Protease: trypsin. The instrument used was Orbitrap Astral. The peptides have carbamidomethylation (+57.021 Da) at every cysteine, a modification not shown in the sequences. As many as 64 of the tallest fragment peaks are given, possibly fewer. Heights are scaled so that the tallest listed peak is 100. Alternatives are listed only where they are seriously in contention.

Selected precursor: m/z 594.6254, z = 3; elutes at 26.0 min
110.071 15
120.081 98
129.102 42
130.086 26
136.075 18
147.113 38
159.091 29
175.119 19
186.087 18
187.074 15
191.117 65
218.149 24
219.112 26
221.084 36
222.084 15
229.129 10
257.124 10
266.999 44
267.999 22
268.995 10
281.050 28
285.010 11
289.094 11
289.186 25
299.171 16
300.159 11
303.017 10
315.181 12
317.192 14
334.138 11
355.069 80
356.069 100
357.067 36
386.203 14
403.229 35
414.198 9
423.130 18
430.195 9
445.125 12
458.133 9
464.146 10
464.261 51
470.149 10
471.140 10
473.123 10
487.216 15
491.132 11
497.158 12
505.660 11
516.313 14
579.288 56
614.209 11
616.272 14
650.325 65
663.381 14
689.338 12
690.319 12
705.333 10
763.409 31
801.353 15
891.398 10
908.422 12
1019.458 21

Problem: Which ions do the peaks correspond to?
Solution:
175.12: y1 +R
317.19: y3 +AA
464.26: y4 +F
579.29: y5 +D
650.33: y6 +A
763.41: y7 +L
689.34: y13^2+
219.11: b2 +AF
705.33: b6
891.40: b8 +EG
1019.46: b9 +Q
229.13: y2-17
191.12: a2
299.17: int. GQL
334.14: int. ADF
430.20: int. KGDE
120.08: imm. F
159.09: imm. W

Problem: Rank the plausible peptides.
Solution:
#1 AFWKGDEGQLADFAAR (confidence 0.99)

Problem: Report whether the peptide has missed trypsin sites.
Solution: Missed cleavage count: 1; located after K4.